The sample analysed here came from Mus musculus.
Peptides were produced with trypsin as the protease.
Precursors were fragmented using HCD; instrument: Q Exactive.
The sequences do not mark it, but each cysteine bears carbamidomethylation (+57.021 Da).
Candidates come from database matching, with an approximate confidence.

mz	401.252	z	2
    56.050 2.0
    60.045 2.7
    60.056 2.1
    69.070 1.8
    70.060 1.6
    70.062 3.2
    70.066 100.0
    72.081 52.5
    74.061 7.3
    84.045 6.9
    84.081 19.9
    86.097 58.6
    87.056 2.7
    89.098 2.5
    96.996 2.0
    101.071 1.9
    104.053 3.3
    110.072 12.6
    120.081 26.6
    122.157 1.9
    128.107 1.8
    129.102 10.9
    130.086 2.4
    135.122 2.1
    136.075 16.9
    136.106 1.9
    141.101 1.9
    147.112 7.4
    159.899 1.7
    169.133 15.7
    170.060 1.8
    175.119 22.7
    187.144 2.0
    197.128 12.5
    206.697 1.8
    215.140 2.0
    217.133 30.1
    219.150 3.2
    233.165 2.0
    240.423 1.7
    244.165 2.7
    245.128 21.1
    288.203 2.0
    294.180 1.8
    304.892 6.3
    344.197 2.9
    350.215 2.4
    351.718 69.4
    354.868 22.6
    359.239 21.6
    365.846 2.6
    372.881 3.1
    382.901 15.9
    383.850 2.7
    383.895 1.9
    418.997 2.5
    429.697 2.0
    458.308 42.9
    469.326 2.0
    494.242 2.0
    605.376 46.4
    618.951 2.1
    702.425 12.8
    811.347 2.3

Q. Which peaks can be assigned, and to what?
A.
- imm P, 70.07
- imm V, 72.08
- imm L/I, 86.10
- imm F, 120.08
- a2, 169.13
- y1, 175.12
- b2, 197.13
- internal PF-CO, 217.13
- internal PF, 245.13
- y2, 288.20
- b3, 344.20
- y6++, 351.72
- y3, 359.24
- y4, 458.31
- y5, 605.38
- y6, 702.43

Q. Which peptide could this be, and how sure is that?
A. VPFVAIR (confidence 99%)

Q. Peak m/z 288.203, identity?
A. The annotation at m/z 288.203 is y2, which stands for the last 2 residues (IR), charge 1+.

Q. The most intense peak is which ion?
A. The peak at m/z 70.066 is imm P: the immonium ion of proline.

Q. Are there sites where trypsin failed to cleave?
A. No, none.